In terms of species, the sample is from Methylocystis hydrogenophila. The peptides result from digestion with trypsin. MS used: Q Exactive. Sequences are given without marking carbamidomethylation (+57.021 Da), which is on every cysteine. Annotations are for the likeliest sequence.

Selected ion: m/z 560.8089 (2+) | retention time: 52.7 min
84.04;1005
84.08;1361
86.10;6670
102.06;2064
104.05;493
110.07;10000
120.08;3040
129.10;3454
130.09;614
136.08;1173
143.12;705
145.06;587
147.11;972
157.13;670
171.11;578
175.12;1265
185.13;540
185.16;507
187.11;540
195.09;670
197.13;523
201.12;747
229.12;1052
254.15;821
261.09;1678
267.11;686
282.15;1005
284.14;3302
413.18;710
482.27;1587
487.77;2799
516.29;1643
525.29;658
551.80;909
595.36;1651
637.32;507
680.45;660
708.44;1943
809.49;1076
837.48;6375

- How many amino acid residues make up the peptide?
  The peptide is 10 residues long.

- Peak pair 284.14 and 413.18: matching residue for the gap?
  The step is 129.04; glutamate (E) has residue mass 129.04 and matches it.

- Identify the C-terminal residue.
  Alanine, symbol A.

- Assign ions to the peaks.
  284.14 [y3 +HGA]; 413.18 [y4 +E]; 482.27 [b4]; 595.36 [b5 +L]; 708.44 [b6 +I]; 837.48 [b7 +E]; 487.77 [b8++ +H]; 516.29 [b9++ +G]; 680.45 [a6]; 809.49 [a7]; 551.80 [p-H2O++]; 195.09 [int. HG]; 201.12 [int. DL-CO]; 229.12 [int. DL]; 267.11 [int. EH]; 84.04 [imm. E-H2O]; 86.10 [imm. L/I]; 102.06 [imm. E]; 110.07 [imm. H]

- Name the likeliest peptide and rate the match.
  RLPDLIEHGA
Confidence: 0.99
Close rivals: none in contention

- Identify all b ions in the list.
  b4, b5, b6, b7, b8 and b9.

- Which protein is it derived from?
  SRPBCC domain-containing protein (F7D13_07960, A0ABX6EHC7, Methylocystis rosea), residues 147 to 156; it is shared, with other genes numbering 1.

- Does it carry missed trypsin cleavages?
  Yes, 1; the enzyme did not cut after R1.

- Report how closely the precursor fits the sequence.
  The theoretical m/z is 560.8091, which gives an error of -0.4 ppm.